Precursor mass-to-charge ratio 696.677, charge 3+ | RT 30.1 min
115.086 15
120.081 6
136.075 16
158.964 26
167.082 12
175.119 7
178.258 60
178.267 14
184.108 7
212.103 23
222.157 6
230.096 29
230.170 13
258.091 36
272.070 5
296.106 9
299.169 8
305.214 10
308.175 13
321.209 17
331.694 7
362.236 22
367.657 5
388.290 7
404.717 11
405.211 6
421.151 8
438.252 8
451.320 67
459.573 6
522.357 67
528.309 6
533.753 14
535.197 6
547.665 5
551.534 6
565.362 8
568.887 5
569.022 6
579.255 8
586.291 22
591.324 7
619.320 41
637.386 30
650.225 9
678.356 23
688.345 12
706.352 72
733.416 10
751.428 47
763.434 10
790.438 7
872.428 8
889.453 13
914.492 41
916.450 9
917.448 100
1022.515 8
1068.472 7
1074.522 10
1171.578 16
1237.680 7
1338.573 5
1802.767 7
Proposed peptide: (tmtpro)-GPC(cam)SPNPC(cam)YNDAK(tmtpro) - near certain
Modified residues: a TMTpro tag on the N-terminus, carbamidomethylation on C3, carbamidomethylation on C8 and a TMTpro tag on K13; Monoisotopic mass: 2087.0061 Da; Explained intensity: 66%; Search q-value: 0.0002; Source protein: Lactadherin (Mfge8, P21956)
Assigned peaks:
115.086 15 ?
120.081 6 ?
136.075 16 immonium Y
158.964 26 ?
167.082 12 ?
175.119 7 ?
178.258 60 ?
178.267 14 ?
184.108 7 internal PN-CO
212.103 23 internal PN
222.157 6 ?
230.096 29 internal PC(cam)-CO
230.170 13 ?
258.091 36 internal PC(cam)
272.070 5 ?
296.106 9 ?
299.169 8 ?
305.214 10 intact tag
308.175 13 ?
321.209 17 ?
331.694 7 ?
362.236 22 b1
367.657 5 ?
388.290 7 ?
404.717 11 ?
405.211 6 ?
421.151 8 internal PC(cam)Y
438.252 8 ?
451.320 67 y1
459.573 6 ?
522.357 67 y2
528.309 6 ?
533.753 14 ?
535.197 6 internal NPC(cam)Y
547.665 5 ?
551.534 6 ?
565.362 8 ?
568.887 5 ?
569.022 6 ?
579.255 8 ?
586.291 22 y7^2
591.324 7 a3
619.320 41 b3
637.386 30 y3
650.225 9 internal PC(cam)YND
678.356 23 a4
688.345 12 b4-H2O
706.352 72 b4
733.416 10 y4-H2O
751.428 47 y4
763.434 10 ?
790.438 7 ?
872.428 8 ?
889.453 13 a6
914.492 41 y5
916.450 9 ?
917.448 100 b6
1022.515 8 ?
1068.472 7 ?
1074.522 10 y6
1171.578 16 y7
1237.680 7 ?
1338.573 5 ?
1802.767 7 ?

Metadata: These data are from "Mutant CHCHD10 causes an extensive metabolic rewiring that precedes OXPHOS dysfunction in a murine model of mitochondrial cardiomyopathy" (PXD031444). organism=Mus musculus. Experimental condition: material: heart. Digestion: trypsin. The peptide ions were fragmented by HCD; the mass spectrometer was Orbitrap Fusion Lumos.